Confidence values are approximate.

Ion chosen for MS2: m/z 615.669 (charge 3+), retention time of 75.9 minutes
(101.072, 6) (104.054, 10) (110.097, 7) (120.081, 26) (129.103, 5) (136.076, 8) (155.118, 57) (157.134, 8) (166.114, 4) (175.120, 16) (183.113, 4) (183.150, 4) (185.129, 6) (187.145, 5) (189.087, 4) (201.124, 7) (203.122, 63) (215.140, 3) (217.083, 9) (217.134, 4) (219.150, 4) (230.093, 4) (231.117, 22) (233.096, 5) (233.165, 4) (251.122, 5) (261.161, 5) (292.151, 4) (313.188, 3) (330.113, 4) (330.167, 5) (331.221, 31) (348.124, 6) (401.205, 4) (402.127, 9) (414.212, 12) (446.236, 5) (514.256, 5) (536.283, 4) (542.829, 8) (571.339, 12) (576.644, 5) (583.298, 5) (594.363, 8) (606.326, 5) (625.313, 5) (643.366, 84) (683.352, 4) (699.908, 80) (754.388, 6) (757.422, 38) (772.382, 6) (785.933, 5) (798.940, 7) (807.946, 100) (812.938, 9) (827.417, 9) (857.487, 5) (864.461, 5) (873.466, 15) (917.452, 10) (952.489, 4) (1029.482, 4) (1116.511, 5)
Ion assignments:
m/z 175.120: y1
m/z 331.221: y2
m/z 166.114: y2^2+
m/z 542.829: y9^2+
m/z 571.339: y10^2+
m/z 643.366: y12^2+
m/z 699.908: y13^2+
m/z 757.422: y14^2+
m/z 807.946: y15^2+
m/z 873.466: y16^2+
m/z 231.117: b2
m/z 857.487: y7-NH3
m/z 798.940: y15-H2O^2+
m/z 864.461: y16-H2O^2+
m/z 203.122: a2
m/z 187.145: int(IT-CO)
m/z 189.087: int(TD-CO)
m/z 215.140: int(IT)
m/z 217.083: int(TD)
m/z 233.096: int(MT)
m/z 330.113: int(MTD-H2O)
m/z 330.167: int(TDL)
m/z 348.124: int(MTD)
m/z 104.054: imm(M)
Best hit: VMTDLGSGPITLLTDRR [confident]
Matched intensity: 64%
Bond coverage: 9 of 16
Protein's organism: Homo sapiens

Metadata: The sample was sourced from Homo sapiens. Conditions of this sample: material: kidney tissue; method: LC-MS/MS, Q Exactive HF. Digestion enzyme: trypsin. Fragmentation was done with HCD.